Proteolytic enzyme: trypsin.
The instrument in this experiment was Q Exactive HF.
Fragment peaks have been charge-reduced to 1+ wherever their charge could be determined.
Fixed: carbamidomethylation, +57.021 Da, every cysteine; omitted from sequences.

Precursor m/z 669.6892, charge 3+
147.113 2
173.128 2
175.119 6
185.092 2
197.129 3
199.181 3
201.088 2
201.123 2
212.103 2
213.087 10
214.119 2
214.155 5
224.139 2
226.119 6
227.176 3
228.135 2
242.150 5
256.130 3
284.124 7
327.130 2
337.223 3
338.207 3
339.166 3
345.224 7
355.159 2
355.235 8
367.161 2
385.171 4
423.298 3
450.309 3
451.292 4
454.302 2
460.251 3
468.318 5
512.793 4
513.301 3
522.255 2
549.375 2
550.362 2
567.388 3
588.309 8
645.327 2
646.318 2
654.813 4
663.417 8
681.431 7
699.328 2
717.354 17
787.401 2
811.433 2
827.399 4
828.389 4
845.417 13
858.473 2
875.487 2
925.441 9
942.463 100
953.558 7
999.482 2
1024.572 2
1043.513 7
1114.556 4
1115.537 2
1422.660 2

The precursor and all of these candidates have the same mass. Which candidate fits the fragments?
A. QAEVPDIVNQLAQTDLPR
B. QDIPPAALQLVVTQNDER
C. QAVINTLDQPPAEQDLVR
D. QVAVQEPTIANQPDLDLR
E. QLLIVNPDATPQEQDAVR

It is E, QLLIVNPDATPQEQDAVR. Matching the b and y ions to the spectrum gives 1 for A, 1 for B, 1 for C, 2 for D and 15 for E.

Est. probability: 99%
Peaks accounted for:
y1 175.119
y3 345.224
y4 460.251
y5 588.309
y6 717.354
y7 845.417
y8 942.463
y9 1043.513
y9++ 522.255
y10 1114.556
b2 242.150
b3 355.235
b4 468.318
b5 567.388
b6 681.431
y7-H2O 827.399
y7-NH3 828.389
y8-NH3 925.441
y12-H2O++ 654.813
y13-H2O 1422.660
b2-H2O 224.139
b3-H2O 337.223
b3-NH3 338.207
b4-H2O 450.309
b4-NH3 451.292
b5-H2O 549.375
b5-NH3 550.362
b6-H2O 663.417
a2 214.155
int PD-CO 185.092
int LL-CO 199.181
int NP 212.103
int PD 213.087
int VN 214.119
int PQ 226.119
int LL 227.176
int PDA 284.124
int NPD 327.130
int PQE 355.159
int PDAT 385.171